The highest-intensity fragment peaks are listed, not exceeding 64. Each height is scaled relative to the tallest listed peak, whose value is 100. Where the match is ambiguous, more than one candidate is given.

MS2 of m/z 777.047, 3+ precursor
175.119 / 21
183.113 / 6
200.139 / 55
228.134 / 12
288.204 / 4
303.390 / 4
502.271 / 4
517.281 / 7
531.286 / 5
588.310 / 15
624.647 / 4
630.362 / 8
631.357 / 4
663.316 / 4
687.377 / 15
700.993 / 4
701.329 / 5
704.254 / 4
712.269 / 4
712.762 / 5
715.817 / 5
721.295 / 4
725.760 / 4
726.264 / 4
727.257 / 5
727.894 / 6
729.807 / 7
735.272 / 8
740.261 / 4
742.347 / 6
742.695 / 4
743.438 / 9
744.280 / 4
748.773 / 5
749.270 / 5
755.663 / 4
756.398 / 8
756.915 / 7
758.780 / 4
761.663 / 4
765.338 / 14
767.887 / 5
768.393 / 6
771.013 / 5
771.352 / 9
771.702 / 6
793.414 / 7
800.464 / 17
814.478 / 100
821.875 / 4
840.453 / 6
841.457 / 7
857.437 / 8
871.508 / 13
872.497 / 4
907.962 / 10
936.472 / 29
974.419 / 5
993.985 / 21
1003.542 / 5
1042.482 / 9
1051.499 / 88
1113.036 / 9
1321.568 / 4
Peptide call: NIDDGTSDRPYSHALVAGID(+57.02)R, favoured
Neutral mass: 2328.119 Da
Fragment matches: {"175.12": "y1", "200.14": "a2", "228.13": "b2", "588.31": "y5", "687.38": "y6", "765.34": "b14(2+)", "800.46": "y7", "821.88": "b15(2+)", "857.44": "y15(2+)", "871.51": "y8", "907.96": "y16(2+)", "936.47": "y17(2+)", "974.42": "b9", "993.99": "y18(2+)", "1051.50": "y19(2+)", "1321.57": "b12"}

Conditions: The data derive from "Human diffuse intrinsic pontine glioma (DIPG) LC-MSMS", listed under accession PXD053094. Organism: Homo sapiens. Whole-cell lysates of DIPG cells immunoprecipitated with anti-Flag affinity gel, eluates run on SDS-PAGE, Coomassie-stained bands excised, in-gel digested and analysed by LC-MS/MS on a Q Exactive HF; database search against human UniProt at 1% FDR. Sample details: material: anti-Flag immunoprecipitate from whole-cell lysate; extract: Flag affinity pull-down, SDS-PAGE gel bands. Enzymatic digestion was performed using trypsin. The mass spectrometer used was Q Exactive HF, with HCD as the fragmentation method.